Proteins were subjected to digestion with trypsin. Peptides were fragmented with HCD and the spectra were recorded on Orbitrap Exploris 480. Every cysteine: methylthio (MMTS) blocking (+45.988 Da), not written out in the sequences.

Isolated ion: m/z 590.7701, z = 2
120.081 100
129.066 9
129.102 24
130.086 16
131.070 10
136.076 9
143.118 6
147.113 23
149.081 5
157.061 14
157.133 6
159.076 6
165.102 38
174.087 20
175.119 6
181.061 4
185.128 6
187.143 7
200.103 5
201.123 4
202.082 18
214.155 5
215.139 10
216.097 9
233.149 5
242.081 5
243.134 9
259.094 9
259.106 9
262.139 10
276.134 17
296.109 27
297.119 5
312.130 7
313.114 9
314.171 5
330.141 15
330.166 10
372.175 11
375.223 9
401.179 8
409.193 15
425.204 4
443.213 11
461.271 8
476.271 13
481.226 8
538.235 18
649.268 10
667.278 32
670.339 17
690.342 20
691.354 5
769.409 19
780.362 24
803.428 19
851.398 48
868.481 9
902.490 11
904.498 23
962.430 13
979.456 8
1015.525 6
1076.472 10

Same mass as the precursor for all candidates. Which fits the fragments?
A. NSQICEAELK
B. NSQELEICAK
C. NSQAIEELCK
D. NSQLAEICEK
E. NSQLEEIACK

(C)
b and y ions matched: 5 for A, 5 for B, 11 for C, 7 for D and 6 for E.

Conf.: 99%
Ions assigned:
147.11  y1
296.11  y2
409.19  y3
538.24  y4
667.28  y5
780.36  y6
851.40  y7
979.46  y8
202.08  b2
330.14  b3
401.18  b4
129.10  y1-H2O
130.09  y1-NH3
649.27  y5-H2O
962.43  y8-NH3
481.23  y8-H2O++
312.13  b3-H2O
313.11  b3-NH3
174.09  a2
314.17  int. AIE
372.18  int. IEE
443.21  int. AIEE